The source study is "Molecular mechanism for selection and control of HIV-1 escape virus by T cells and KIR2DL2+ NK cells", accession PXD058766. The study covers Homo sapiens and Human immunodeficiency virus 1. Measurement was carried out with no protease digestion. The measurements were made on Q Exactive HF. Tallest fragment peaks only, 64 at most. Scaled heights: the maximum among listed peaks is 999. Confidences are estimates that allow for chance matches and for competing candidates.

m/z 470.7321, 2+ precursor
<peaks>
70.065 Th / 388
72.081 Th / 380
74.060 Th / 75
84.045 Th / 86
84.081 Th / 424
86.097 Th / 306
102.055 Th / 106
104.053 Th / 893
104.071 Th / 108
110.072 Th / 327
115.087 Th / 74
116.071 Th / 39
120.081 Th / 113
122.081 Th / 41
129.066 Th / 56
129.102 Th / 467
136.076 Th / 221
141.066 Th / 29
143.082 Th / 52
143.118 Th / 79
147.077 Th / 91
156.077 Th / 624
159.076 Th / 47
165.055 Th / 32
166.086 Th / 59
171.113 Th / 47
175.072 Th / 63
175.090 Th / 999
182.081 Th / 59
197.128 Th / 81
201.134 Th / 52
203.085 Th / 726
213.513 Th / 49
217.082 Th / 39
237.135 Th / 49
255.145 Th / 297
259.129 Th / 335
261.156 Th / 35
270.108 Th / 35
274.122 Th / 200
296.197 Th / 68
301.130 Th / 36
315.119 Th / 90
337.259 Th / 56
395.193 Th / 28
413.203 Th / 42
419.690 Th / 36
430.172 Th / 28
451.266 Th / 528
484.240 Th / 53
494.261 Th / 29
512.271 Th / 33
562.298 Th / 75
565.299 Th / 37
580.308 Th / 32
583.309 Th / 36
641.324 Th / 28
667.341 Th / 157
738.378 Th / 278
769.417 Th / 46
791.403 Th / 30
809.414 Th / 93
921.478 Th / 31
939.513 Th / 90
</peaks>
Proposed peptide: MAASEPVVH
Posterior probability: 0.99
Other possibilities: nothing close
Modified residues: none
Chemical formula: C40H65N11O13S
Theoretical neutral mass: 939.4484 Da
Matched intensity: 66%
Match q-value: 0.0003
From protein: Desmoglein-4 (DSG4, Q86SJ6)
Residues: 894-902
Order not shown by the fragments: P6-V7
Explained peaks: 70.065 [imm. P]; 72.081 [imm. V]; 84.045 [imm. E-18]; 102.055 [imm. E]; 104.053 [imm. M]; 110.072 [imm. H]; 115.087 [int(AA-28)]; 141.066 [int(AS-18)]; 143.082 [int(AA)]; 156.077 [y1]; 159.076 [int(AS)]; 175.090 [a2]; 197.128 [int(PV)]; 203.085 [b2]; 217.082 [int(SE)]; 237.135 [y2-18]; 255.145 [y2]; 274.122 [b3]; 296.197 [int(PVV)]; 413.203 [int(SEPV)]; 451.266 [y4]; 562.298 [y5-18]; 580.308 [y5]; 667.341 [y6]; 738.378 [y7]; 791.403 [y8-18]; 809.414 [y8]